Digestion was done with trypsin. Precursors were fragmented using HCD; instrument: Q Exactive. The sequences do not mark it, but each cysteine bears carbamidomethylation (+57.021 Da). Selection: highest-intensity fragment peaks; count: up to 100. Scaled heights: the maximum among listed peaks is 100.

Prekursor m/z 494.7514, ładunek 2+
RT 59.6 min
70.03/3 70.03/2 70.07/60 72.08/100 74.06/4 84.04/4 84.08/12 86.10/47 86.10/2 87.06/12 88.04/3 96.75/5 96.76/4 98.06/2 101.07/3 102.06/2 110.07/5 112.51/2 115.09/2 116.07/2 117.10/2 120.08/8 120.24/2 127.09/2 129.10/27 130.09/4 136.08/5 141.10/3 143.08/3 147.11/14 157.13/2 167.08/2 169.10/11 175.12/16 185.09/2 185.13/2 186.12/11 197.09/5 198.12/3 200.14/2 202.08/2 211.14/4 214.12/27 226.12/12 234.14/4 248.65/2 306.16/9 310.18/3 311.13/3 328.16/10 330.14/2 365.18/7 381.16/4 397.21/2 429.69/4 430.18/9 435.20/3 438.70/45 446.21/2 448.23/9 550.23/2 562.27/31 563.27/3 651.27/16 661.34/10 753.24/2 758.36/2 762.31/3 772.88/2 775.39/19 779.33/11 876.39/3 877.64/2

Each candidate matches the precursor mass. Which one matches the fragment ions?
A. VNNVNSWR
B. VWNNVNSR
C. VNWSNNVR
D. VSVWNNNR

A. Counting the matched b and y ions gives 7 for A, 1 for B, 3 for C and 1 for D.

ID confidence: almost certain
Fragment ions:
| m/z | ion |
|---|---|
| 72.08 | imm(V) |
| 562.27 | y4 |
| 214.12 | b2 |
| 775.39 | y6 |
| 175.12 | y1 |
| 87.06 | imm(N) |
| 186.12 | a2 |
| 328.16 | b3 |
| 661.34 | y5 |
| 448.23 | y3 |
| 197.09 | b2-17 |
| 311.13 | b3-17 |
| 758.36 | y6-17 |